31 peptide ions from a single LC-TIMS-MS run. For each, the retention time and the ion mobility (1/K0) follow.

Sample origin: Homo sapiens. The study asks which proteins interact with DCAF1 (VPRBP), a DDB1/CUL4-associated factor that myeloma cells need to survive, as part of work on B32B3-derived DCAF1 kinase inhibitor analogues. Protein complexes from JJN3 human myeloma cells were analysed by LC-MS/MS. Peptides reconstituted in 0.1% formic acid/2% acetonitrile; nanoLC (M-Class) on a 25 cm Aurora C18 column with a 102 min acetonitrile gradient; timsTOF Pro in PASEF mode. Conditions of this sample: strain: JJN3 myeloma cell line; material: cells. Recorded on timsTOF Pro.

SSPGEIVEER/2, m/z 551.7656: 41.9 min, 1/K0 0.835
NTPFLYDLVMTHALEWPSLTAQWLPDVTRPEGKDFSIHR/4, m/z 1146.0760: 113.8 min, 1/K0 1.187
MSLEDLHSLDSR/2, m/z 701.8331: 53.6 min, 1/K0 0.951
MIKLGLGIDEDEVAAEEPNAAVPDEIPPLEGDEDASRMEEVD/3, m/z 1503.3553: 104.5 min, 1/K0 1.222
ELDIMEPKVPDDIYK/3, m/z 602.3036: 87.0 min, 1/K0 0.904
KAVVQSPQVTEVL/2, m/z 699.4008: 70.6 min, 1/K0 0.955
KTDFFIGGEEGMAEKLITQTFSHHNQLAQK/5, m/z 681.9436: 98.6 min, 1/K0 0.897
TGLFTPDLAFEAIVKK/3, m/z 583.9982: 99.8 min, 1/K0 0.868
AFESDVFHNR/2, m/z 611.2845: 48.9 min, 1/K0 0.906
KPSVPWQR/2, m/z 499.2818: 39.3 min, 1/K0 0.802
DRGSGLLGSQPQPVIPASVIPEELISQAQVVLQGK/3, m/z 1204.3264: 117.3 min, 1/K0 1.146
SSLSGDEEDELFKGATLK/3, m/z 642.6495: 77.3 min, 1/K0 0.897
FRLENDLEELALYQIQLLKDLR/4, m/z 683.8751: 114.7 min, 1/K0 0.904
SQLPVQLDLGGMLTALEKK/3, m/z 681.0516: 107.3 min, 1/K0 0.949
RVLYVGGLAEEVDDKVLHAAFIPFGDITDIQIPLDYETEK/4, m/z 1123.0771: 114.3 min, 1/K0 1.137
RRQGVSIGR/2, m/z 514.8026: 59.2 min, 1/K0 0.870
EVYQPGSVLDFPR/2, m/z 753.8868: 86.8 min, 1/K0 0.990
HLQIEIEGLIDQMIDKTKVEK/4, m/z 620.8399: 102.6 min, 1/K0 0.875
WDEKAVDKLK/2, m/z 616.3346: 43.1 min, 1/K0 0.902
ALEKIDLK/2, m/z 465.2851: 42.1 min, 1/K0 0.805
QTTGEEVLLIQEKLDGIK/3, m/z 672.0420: 91.5 min, 1/K0 0.940
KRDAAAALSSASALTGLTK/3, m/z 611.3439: 66.0 min, 1/K0 0.841
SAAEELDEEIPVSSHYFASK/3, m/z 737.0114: 83.9 min, 1/K0 0.884
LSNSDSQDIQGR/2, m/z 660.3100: 32.2 min, 1/K0 0.917
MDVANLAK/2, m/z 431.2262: 48.6 min, 1/K0 0.768
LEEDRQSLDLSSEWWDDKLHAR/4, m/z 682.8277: 82.3 min, 1/K0 0.892
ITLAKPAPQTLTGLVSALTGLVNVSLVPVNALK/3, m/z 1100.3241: 118.8 min, 1/K0 1.380
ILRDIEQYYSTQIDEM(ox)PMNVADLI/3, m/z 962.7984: 109.4 min, 1/K0 1.005
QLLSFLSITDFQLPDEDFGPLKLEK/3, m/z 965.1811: 115.1 min, 1/K0 1.044
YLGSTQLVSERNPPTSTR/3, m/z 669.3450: 53.5 min, 1/K0 0.873
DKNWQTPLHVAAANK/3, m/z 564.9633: 50.7 min, 1/K0 0.787